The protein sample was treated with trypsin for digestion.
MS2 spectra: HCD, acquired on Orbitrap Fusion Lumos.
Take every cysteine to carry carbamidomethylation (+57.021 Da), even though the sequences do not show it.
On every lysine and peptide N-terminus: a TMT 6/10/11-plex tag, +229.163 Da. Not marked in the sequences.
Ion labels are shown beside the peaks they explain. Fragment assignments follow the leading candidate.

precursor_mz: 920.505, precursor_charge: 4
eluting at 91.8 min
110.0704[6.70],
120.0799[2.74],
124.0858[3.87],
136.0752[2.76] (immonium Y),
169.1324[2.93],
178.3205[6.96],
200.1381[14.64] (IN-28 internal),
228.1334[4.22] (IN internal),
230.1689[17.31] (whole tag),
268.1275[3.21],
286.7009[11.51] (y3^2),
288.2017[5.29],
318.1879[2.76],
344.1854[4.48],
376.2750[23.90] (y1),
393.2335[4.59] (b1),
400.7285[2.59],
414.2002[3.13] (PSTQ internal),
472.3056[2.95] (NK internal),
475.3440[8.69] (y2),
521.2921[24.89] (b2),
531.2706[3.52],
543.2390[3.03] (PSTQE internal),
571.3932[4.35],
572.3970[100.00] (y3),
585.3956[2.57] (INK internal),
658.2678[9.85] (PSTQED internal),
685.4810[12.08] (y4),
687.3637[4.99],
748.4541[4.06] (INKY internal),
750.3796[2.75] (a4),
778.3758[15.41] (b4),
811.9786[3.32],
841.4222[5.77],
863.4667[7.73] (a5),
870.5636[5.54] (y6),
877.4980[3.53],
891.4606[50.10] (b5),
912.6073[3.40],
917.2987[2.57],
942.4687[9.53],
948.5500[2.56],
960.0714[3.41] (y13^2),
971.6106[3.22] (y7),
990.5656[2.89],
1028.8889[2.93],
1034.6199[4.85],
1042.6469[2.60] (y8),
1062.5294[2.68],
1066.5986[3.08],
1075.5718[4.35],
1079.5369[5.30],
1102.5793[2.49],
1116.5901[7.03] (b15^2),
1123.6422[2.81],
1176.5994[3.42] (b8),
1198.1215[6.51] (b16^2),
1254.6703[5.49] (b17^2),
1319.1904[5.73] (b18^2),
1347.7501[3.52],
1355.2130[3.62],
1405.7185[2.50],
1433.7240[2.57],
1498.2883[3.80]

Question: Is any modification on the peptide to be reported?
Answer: No.

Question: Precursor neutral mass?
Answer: Neutral mass: 3677.991 Da; formula: (m/z − 1.00728) × 4.

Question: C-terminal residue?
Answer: K, that is, lysine.

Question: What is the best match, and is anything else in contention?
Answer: YQPCLPSTQEDVINKYLEATGQLPVK - confident, 99%

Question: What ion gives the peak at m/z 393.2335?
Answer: The peak at m/z 393.2335 is b1: the first residue (Y), charge 1+.

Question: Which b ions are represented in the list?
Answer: b1, b2, b4, b5, b8, b15, b16, b17 and b18.

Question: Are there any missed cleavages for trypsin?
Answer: The enzyme failed to cut after K15, giving a count of 1.